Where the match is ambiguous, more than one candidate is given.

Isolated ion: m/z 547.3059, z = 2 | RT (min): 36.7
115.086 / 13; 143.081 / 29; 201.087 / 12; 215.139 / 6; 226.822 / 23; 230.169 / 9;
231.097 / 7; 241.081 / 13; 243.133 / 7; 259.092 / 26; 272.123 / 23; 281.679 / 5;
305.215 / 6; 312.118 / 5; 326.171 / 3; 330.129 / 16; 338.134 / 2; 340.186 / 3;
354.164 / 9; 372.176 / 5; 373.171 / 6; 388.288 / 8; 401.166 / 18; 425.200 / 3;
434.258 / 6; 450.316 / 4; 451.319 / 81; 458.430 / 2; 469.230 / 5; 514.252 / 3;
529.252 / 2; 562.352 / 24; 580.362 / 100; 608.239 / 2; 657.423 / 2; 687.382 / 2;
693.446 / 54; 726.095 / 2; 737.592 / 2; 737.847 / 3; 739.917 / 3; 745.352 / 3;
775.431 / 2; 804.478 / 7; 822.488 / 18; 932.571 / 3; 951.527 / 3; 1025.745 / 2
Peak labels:
y(1) +K(+304.21)	451.319
y(2) +E	580.362
y(3) +L	693.446
y(4) +E	822.488
y(5) +E	951.527
b(2) +AA	143.081
b(3) +E	272.123
b(4) +E	401.166
b(5) +L	514.252
y(2)-H2O	562.352
y(4)-H2O	804.478
a(2)	115.086
a(4)	373.171
int AE	201.087
int EL-CO	215.139
int EE-CO	231.097
int EE-H2O	241.081
int EL	243.133
int EE	259.092
int AEE-H2O	312.118
int AEE	330.129
int EEL-H2O	354.164
int EEL	372.176
intact tag	305.215
Hits:
1. AAEELEK(+304.21)	confident, 98%
Neutral mass: 1092.597 Da
Order not fixed by the main ion series: none

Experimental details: The protein sample was treated with trypsin for digestion. Spectra were acquired on Orbitrap Fusion Lumos.